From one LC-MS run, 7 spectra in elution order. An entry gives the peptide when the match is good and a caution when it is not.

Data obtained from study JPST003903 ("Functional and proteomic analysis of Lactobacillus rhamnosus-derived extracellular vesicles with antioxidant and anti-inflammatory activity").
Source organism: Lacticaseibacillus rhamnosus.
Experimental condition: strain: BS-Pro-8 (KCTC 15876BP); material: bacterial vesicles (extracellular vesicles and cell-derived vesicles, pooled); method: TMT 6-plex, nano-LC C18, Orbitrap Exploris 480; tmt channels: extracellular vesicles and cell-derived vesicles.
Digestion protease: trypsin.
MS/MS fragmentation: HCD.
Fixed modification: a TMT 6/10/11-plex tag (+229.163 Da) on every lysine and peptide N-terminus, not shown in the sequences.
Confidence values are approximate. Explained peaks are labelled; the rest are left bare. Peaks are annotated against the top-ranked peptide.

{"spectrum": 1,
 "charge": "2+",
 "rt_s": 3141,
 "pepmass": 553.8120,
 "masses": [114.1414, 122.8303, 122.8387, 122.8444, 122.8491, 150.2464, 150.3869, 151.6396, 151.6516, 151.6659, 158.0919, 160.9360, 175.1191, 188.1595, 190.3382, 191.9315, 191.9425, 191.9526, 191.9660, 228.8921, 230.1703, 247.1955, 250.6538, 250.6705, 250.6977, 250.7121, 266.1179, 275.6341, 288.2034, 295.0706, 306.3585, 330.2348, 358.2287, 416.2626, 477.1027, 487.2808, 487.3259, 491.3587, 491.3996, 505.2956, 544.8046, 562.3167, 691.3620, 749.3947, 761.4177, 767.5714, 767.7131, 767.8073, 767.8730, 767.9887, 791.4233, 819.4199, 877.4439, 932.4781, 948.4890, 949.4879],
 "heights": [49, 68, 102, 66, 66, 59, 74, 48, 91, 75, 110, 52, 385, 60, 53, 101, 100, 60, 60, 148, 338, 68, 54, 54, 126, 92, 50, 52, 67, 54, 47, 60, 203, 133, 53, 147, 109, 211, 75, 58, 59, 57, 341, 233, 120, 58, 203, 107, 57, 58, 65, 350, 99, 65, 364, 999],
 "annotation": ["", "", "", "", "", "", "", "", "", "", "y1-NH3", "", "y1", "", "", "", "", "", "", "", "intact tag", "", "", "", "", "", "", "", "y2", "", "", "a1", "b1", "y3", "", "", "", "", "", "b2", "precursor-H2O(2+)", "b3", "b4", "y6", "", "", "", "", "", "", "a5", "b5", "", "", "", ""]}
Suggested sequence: QFGEQIR - highly likely, 85%

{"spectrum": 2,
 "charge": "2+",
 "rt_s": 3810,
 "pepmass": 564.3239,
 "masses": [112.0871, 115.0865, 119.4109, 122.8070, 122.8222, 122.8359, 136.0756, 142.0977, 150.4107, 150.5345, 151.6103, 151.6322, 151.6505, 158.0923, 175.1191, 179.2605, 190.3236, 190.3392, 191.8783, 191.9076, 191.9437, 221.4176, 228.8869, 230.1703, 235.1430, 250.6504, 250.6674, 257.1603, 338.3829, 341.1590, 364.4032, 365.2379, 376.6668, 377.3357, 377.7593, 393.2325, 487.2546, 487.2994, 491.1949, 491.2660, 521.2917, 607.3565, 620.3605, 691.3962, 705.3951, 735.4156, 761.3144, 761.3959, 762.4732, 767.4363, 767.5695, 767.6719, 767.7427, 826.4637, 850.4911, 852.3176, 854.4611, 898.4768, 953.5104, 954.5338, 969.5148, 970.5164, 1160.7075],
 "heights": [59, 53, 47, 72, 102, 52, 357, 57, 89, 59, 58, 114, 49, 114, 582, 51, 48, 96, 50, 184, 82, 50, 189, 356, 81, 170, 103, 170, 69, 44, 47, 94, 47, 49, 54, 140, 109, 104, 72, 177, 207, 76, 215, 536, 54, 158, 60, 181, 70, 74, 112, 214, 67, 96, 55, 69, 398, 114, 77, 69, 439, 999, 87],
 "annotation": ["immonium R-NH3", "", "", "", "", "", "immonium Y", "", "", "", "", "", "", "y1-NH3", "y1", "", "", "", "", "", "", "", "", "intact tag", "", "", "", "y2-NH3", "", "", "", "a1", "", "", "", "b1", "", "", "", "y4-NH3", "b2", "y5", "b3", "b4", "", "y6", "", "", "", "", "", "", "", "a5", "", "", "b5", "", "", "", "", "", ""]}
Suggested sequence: YQVAYVR - highly likely, 90%

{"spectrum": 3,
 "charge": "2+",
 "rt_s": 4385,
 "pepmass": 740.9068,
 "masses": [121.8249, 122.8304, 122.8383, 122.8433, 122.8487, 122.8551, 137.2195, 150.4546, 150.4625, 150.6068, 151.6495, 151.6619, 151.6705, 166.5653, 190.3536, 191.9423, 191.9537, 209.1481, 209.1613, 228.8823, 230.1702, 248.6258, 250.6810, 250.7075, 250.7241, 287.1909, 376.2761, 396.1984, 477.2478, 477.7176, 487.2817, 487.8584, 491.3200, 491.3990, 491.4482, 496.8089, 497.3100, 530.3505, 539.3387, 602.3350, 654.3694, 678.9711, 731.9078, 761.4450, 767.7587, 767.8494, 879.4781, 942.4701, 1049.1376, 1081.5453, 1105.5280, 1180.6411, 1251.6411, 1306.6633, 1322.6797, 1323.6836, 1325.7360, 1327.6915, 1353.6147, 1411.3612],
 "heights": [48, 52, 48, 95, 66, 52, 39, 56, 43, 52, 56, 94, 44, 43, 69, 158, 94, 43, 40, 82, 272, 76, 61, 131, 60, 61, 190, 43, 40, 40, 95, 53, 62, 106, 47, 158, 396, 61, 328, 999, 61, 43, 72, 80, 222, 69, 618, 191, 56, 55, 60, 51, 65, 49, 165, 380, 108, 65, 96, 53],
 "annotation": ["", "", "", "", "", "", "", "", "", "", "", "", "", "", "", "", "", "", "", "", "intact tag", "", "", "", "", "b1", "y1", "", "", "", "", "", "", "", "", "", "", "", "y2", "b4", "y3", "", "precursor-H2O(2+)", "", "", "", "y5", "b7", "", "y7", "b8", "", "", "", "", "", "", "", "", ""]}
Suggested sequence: GLSDPQDYK - highly likely, 90%

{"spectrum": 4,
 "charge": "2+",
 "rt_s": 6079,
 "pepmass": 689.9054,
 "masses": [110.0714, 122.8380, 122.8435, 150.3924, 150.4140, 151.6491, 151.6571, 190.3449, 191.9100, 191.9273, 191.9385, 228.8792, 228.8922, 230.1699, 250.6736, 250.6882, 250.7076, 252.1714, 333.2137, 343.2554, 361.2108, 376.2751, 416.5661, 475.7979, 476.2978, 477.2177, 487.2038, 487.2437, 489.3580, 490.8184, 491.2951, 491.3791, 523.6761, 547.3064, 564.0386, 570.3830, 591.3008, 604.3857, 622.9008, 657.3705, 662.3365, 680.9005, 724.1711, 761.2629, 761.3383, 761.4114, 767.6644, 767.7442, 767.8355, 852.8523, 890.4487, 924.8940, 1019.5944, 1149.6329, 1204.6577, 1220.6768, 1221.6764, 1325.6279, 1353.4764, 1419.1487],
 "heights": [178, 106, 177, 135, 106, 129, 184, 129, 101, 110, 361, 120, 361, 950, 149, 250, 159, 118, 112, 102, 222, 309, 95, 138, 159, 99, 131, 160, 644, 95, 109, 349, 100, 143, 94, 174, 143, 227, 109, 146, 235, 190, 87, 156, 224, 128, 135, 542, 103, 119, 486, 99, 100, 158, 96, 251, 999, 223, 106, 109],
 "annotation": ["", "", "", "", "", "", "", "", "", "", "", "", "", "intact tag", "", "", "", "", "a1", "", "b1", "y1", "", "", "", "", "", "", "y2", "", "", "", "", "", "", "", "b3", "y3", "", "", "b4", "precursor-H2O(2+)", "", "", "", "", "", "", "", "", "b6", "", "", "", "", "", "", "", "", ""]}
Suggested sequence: MTEAIDLK - more likely than not, 80%

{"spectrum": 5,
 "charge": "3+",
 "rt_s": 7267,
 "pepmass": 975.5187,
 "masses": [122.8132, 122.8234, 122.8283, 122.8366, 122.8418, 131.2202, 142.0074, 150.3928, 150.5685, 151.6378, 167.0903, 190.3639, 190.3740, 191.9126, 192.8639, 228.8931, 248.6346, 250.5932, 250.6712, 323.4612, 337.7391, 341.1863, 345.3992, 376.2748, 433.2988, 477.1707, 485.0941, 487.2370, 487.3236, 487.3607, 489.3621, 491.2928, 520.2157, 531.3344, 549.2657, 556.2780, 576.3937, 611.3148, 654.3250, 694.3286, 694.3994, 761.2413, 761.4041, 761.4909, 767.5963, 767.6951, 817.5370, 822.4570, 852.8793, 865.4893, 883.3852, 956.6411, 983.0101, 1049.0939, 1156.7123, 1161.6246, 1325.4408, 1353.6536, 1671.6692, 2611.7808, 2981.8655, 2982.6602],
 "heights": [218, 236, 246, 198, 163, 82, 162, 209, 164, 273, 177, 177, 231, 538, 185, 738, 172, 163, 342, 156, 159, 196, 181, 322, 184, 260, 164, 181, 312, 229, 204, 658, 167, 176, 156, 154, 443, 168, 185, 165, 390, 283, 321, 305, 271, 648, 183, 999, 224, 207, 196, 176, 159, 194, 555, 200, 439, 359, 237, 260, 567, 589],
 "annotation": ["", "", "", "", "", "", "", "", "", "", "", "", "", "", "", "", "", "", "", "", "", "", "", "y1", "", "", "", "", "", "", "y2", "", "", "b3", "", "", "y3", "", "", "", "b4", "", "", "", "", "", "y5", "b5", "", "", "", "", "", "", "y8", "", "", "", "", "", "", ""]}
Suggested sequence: TVTYQPSDQGVM[Oxidation]TDPIELQSIK - highly likely, 90%

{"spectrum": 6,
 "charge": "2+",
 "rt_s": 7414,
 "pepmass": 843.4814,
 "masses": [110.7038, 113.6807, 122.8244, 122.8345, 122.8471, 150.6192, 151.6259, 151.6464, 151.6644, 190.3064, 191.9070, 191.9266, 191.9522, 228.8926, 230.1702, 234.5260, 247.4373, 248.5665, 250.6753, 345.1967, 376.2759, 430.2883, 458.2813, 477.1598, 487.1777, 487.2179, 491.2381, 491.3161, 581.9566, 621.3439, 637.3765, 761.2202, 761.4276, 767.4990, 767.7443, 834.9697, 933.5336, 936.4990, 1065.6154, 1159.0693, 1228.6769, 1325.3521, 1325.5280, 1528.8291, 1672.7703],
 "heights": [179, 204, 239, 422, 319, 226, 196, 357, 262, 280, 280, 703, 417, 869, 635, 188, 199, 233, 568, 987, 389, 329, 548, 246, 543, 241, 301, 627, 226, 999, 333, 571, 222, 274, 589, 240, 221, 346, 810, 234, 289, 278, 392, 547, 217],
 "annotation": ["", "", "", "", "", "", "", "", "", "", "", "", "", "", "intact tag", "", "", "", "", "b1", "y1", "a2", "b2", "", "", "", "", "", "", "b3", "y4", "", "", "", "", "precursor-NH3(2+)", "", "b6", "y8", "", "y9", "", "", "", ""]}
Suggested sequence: DIYPAFLSSSK - highly likely, 90%

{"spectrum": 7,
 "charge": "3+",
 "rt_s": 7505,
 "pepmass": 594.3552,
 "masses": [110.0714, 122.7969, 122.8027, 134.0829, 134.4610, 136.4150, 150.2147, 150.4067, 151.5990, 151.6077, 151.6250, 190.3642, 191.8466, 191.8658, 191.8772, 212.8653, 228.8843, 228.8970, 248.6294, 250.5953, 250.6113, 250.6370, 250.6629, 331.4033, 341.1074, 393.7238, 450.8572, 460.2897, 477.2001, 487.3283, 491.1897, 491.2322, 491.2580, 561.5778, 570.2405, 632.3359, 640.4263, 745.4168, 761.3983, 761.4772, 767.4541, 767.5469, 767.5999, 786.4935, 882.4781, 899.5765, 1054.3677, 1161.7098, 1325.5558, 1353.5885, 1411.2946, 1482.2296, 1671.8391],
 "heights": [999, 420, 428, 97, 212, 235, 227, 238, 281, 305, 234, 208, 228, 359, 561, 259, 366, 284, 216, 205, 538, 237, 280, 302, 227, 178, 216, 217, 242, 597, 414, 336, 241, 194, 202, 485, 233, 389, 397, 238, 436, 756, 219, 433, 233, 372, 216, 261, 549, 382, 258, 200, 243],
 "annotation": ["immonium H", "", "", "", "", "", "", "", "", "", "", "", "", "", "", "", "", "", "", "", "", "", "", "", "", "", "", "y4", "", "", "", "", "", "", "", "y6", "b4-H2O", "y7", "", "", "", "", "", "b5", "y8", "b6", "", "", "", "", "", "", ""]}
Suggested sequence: TILTQLHIGDLTAR - highly likely, 90%